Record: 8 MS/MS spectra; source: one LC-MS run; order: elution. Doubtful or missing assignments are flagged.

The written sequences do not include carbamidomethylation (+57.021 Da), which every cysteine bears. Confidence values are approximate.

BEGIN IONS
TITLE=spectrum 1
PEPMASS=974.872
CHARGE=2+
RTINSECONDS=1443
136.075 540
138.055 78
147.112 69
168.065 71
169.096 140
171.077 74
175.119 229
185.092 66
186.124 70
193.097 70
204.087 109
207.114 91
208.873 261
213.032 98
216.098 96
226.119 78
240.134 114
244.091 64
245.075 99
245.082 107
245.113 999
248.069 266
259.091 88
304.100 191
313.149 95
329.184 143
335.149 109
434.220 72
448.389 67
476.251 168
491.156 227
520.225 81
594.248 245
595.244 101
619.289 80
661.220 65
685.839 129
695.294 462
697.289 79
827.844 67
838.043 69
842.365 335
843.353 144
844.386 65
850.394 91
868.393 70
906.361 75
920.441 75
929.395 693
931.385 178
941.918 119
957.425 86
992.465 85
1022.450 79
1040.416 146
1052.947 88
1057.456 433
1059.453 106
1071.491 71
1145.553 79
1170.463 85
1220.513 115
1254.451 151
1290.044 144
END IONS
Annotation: no ion series assigned
Rank 1: no reliable match

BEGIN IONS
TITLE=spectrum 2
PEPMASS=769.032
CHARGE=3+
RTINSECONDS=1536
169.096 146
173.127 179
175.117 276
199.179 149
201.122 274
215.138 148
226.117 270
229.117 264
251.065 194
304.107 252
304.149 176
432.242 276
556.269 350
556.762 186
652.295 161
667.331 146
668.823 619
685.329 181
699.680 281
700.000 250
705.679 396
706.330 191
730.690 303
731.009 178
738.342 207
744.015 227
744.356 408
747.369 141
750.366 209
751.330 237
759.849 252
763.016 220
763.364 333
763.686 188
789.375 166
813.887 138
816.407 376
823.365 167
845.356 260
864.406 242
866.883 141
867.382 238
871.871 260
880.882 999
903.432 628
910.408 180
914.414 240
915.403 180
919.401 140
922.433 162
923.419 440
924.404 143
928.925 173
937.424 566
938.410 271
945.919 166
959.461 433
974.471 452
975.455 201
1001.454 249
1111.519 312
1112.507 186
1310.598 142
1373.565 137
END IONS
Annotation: no ion series assigned
Rank 1: none found

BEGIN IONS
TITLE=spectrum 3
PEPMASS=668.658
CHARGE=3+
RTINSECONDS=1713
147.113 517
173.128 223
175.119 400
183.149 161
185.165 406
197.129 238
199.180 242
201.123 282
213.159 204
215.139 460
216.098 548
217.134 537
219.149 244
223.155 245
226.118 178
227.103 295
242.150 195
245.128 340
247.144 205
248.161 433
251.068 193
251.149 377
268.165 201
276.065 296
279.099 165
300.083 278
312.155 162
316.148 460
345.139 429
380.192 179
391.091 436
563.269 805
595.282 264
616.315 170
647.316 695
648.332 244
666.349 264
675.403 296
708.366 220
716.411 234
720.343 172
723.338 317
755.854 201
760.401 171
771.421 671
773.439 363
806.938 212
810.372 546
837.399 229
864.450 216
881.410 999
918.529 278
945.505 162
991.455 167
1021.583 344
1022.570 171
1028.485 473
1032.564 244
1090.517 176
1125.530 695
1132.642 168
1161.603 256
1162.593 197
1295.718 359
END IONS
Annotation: no ion series assigned
Rank 1: unassigned
Part of the spectrum fits: TNEIHIYTLDKNTLVTK (3+), giving 147.113 [y1] | 216.098 [b2] | 248.161 [y2] | 345.139 [b3] | 595.282 [b5] | 675.403 [y6] | 708.366 [b6] | 918.529 [y8] | 1295.718 [y11]

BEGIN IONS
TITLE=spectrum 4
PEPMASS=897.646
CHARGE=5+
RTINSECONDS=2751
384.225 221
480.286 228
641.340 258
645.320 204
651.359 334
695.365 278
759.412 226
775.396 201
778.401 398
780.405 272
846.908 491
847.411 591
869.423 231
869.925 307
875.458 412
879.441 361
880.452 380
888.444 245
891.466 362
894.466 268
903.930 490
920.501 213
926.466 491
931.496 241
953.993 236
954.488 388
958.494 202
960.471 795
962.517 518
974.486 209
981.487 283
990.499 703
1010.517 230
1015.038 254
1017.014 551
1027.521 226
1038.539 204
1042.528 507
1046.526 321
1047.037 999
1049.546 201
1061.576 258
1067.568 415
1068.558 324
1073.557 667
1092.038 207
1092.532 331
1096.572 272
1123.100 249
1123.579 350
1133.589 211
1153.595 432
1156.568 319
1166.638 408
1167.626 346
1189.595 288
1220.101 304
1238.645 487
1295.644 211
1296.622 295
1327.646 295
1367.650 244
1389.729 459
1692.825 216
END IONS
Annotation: no ion series assigned
Rank 1: unknown

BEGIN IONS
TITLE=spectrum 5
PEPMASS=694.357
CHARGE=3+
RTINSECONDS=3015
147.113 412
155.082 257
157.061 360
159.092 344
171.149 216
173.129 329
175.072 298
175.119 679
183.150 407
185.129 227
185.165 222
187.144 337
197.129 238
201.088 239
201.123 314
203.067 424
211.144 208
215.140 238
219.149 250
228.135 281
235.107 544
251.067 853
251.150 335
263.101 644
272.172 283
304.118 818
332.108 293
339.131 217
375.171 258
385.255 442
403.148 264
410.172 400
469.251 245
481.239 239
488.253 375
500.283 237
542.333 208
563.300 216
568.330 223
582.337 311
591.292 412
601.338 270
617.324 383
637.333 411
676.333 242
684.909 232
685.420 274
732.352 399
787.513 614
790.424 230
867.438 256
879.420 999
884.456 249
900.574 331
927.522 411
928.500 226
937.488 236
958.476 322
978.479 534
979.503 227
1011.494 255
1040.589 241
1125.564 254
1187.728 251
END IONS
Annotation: no ion series assigned
Rank 1: not identified

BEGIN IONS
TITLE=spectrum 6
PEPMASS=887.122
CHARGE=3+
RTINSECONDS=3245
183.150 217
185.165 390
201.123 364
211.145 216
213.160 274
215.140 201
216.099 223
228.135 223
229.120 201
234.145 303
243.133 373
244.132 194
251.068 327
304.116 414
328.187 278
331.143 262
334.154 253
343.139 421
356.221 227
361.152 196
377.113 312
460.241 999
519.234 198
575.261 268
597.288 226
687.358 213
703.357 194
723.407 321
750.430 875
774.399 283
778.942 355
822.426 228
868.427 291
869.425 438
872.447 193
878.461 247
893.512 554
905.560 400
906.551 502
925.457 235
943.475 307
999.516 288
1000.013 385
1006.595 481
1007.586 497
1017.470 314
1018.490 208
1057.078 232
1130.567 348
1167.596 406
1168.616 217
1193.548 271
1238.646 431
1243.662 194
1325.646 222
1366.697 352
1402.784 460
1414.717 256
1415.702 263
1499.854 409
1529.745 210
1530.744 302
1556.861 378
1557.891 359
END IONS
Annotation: 1415.702 [y13] | 1414.717 [b14] | 1529.745 [b15 +D] | 999.516 [y9-H2O] | 1530.744 [b15 iso1]
Rank 1: NVVIGEVMMTLGGLDLTGGEVNVWR 40%; else VQKGTSNSNCIQCVGSPKLNKPSR 20%; else none of these 40%

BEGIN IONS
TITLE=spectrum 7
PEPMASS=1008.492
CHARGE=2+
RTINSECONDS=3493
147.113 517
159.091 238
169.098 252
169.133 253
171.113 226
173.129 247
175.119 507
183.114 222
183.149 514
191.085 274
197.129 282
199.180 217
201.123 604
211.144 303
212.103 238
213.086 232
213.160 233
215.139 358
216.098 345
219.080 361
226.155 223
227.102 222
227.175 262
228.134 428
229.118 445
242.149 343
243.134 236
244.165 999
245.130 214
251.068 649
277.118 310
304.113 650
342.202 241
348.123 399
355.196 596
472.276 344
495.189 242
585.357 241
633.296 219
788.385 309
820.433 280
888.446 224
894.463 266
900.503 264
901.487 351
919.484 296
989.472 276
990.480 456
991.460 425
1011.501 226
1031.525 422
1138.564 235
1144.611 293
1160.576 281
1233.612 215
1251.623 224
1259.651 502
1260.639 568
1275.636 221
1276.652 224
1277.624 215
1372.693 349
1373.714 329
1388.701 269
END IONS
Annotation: no ion series assigned
Rank 1: not identified

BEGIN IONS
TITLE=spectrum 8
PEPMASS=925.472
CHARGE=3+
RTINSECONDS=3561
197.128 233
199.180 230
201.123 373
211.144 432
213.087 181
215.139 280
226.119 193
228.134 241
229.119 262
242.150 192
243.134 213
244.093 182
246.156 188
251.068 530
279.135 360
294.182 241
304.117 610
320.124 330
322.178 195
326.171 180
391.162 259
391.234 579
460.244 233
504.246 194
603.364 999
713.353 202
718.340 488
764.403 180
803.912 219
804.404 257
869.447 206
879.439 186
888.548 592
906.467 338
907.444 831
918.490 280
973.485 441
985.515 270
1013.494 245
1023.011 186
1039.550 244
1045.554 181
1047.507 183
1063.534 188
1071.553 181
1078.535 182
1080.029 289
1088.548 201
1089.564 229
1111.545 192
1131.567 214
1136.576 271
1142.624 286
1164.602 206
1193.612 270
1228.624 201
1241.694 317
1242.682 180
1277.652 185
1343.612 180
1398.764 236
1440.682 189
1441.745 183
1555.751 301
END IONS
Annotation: no ion series assigned
Rank 1: no peptide assigned

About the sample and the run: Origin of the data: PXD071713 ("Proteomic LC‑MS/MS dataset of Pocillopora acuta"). Organism(s): Pocillopora acuta. Sample details: material: whole larvae (pool of 10); time: stage 4 settler. Digestion of the proteins employed trypsin. Fragment spectra were generated by HCD and measured on Q Exactive HF.